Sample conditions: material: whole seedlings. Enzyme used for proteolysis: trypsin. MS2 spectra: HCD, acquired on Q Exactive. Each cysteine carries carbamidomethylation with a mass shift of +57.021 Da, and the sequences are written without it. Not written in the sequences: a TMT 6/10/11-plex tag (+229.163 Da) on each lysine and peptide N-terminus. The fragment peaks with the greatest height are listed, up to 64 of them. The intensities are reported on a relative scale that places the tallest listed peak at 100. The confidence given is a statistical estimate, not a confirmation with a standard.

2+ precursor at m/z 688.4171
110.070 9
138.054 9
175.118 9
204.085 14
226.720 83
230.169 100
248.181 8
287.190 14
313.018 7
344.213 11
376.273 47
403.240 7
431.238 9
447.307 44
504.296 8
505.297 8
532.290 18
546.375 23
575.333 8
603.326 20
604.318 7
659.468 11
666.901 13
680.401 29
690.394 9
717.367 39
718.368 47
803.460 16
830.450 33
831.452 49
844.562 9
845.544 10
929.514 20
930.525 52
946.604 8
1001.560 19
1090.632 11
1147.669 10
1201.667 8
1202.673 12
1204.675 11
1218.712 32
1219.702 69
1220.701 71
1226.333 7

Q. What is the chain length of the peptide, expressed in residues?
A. Residues: 10.

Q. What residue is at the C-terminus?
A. Lysine [K].

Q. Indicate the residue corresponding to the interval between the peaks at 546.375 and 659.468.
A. Taking the difference yields 113.093, in agreement with leucine or isoleucine (L/I), residue mass 113.084.

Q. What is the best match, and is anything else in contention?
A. GGSTANLVAK
ID confidence: 99%

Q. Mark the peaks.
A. tag ion = 230.17 | b1 = 287.19 | b2 = 344.21 | y1 = 376.27 | a3 = 403.24 | b3 = 431.24 | y2 = 447.31 | a4 = 504.30 | b4 = 532.29 | y3 = 546.38 | a5 = 575.33 | b5 = 603.33 | y4 = 659.47 | b6 = 717.37 | b7 = 830.45 | b8 = 929.51